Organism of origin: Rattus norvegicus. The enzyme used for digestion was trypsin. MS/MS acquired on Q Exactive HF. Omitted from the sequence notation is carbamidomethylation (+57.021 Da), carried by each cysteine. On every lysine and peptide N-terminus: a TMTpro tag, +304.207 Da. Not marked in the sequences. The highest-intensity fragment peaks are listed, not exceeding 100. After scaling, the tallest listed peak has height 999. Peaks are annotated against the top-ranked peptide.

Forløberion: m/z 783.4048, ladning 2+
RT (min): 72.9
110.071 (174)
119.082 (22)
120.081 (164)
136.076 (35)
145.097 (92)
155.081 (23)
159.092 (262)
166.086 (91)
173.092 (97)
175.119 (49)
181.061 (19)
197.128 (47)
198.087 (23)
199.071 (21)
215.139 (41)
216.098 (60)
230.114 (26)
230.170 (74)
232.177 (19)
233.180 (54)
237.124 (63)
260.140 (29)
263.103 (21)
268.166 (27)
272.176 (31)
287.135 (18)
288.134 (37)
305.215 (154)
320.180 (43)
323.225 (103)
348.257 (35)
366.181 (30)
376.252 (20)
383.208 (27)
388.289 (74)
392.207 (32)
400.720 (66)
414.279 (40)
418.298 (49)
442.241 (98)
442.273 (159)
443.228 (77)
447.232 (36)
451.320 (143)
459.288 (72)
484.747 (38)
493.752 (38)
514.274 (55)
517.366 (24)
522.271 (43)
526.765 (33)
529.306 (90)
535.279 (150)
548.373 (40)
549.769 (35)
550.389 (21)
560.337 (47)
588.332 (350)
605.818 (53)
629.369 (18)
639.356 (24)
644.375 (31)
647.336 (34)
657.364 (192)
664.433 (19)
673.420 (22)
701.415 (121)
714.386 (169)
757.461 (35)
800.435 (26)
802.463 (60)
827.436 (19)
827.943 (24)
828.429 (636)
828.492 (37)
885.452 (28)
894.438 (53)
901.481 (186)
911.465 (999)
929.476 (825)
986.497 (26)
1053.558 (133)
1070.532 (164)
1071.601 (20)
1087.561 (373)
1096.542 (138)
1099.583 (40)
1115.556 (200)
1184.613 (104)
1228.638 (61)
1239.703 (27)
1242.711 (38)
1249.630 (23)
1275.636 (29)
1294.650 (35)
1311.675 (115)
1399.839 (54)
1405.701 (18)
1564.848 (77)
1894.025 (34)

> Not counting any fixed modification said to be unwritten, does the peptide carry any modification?
The answer is no.

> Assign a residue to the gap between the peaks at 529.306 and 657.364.
Observed difference: 128.058. Matching residue: glutamine (Q). Residue mass: 128.059.

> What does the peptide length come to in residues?
The peptide is 11 residues long.

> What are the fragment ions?
166.086 y1 +F; 237.124 y2 +A; 442.273 b1 +H; 529.306 b2 +S; 657.364 b3 +Q; 714.386 b4 +G; 828.429 b5 +N; 929.476 b6 +T; 1115.556 b7 +W; 1228.638 b8 +L; 639.356 b3-18; 911.465 b6-18; 549.769 b7-17^2+; 605.818 b8-18^2+; 1311.675 b9-18; 414.279 a1; 629.369 a3; 800.435 a5; 901.481 a6; 1087.561 a7; 145.097 TA-28 internal; 155.081 TA-18 internal; 173.092 TA internal; 197.128 LT-18 internal; 198.087 SQ-18 internal; 215.139 LT internal; 216.098 SQ internal; 260.140 TW-28 internal; 288.134 TW internal; 110.071 imm(H); 120.081 imm(F); 159.092 imm(W); 305.215 whole tag

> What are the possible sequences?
{"HSQGNTWLTAF": 0.99}

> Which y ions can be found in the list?
y1 and y2.

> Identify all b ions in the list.
b1, b2, b3, b4, b5, b6, b7 and b8.